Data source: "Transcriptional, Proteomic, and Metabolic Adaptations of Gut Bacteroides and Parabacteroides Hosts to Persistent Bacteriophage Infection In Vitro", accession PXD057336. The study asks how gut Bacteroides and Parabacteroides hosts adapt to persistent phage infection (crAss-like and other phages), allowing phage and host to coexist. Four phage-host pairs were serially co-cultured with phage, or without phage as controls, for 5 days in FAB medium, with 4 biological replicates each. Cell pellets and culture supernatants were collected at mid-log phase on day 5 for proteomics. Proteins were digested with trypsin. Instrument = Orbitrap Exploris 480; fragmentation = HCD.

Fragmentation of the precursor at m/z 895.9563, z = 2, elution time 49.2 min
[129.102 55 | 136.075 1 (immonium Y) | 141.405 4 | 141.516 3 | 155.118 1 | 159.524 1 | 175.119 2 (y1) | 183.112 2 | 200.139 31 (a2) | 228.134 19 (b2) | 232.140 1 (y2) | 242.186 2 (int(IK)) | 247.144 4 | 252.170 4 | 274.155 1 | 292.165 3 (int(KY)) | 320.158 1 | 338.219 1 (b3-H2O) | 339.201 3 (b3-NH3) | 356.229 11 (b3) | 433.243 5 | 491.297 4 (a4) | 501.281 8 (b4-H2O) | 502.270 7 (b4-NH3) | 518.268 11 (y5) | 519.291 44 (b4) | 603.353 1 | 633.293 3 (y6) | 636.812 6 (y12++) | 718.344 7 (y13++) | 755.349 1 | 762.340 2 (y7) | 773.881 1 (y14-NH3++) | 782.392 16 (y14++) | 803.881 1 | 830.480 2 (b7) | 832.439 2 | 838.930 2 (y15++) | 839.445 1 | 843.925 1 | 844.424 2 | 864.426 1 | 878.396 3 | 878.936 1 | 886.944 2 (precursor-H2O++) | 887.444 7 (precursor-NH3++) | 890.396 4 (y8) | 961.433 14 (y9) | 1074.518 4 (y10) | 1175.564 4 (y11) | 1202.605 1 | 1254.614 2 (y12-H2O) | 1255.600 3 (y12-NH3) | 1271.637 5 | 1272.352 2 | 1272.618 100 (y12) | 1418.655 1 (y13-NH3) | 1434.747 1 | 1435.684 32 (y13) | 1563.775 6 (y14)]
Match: NIKYPTIAQEN[Deamidated]GTQGR
Confidence: 99%
Calculated monoisotopic mass: 1789.8959 Da; Precursor mass error: +1.2 ppm; Intensity explained: 77%; Precursor neutral mass: 1789.898 Da